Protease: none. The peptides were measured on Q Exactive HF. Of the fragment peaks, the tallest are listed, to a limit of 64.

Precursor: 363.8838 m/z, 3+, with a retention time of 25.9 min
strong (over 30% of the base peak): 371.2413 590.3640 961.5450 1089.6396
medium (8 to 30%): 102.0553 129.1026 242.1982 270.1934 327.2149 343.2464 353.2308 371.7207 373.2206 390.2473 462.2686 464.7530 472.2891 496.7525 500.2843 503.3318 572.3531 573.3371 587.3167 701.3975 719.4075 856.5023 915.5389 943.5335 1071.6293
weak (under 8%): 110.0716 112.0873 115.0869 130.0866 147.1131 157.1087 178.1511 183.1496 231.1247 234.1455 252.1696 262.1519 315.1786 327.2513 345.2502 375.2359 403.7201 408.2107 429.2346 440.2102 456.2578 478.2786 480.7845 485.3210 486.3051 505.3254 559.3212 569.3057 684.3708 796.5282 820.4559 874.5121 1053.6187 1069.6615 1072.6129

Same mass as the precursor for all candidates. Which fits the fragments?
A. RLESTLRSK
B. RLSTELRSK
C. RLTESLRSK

The answer is C.

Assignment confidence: 0.99
Marked peaks: imm. E 102.06; imm. R-NH3 112.09; y1-H2O 129.10; y1-NH3 130.09; y1 147.11; y2 234.15; a2 242.20; y4++ 252.17; b2 270.19; a3 343.25; b3-H2O 353.23; b3 371.24; y3-NH3 373.22; y3 390.25; a4 472.29; y4-H2O 485.32; y4-NH3 486.31; b4 500.28; y4 503.33; a5 559.32; b5-H2O 569.31; y5-H2O 572.35; y5-NH3 573.34; b5 587.32; y5 590.36; y6-H2O 701.40; y6 719.41; y7 820.46; b7 856.50; a8 915.54; b8 943.53; prec 1089.64